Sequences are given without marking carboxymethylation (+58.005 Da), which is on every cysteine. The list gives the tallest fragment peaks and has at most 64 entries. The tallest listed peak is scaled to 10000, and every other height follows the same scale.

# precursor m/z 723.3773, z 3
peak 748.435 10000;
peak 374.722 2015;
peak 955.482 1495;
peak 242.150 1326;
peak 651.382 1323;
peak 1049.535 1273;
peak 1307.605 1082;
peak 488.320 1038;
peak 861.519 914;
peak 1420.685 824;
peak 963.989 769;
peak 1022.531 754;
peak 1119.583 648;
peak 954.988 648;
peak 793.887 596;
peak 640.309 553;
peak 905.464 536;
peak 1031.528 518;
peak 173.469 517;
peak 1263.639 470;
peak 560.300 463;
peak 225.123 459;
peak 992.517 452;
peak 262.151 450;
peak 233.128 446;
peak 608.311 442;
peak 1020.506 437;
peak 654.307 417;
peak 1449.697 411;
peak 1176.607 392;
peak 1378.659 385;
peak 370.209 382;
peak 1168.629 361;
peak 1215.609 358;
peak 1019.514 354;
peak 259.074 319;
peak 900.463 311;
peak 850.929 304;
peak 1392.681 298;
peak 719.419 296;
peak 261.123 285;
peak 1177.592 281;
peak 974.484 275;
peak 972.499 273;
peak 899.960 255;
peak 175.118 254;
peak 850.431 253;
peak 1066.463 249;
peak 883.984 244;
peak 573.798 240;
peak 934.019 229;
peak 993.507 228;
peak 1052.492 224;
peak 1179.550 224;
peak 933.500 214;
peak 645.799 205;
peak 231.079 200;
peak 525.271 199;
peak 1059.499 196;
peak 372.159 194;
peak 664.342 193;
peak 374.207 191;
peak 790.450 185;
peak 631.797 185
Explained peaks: 175.118 -> y1; 225.123 -> b2-NH3; 231.079 -> internal-PC-CO; 233.128 -> internal-PY-CO; 242.150 -> b2; 259.074 -> internal-PC; 261.123 -> internal-PY; 262.151 -> y2; 370.209 -> b3; 372.159 -> internal-PCL; 374.207 -> internal-LPY; 374.722 -> y6 2+; 488.320 -> y4; 525.271 -> b10 2+; 560.300 -> y9 2+; 573.798 -> b11 2+; 651.382 -> y5; 654.307 -> b12 2+; 719.419 -> b6; 748.435 -> y6; 790.450 -> b7; 793.887 -> y14 2+; 850.431 -> y15 2+; 850.929 -> y15 2+ iso1; 861.519 -> y7; 899.960 -> y16 2+; 900.463 -> y16 2+ iso1; 954.988 -> y17-H2O 2+; 955.482 -> y17-NH3 2+; 963.989 -> y17 2+; 992.517 -> b9; 1019.514 -> y18-NH3 2+; 1022.531 -> y8; 1031.528 -> b10-H2O; 1049.535 -> b10; 1119.583 -> y9; 1176.607 -> y10; 1263.639 -> y11; 1307.605 -> b12; 1378.659 -> y12; 1420.685 -> b13; 1449.697 -> y13
Match: LQQVLHADSGPCLPYLLSR, 99%
Mods: only the fixed ones
Chemical formula: C96H154N26O29S
Monoisotopic mass: 2167.1096 Da
Precursor error: +0.2 ppm
Matched intensity: 83%
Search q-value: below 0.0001

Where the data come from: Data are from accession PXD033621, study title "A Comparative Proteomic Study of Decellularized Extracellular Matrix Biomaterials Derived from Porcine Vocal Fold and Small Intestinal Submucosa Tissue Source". Species of origin: Sus scrofa. Conditions of this sample: material: vocal fold; treatment: native (not decellularized). Protein digestion was performed with trypsin. Instrument of acquisition: Orbitrap Fusion.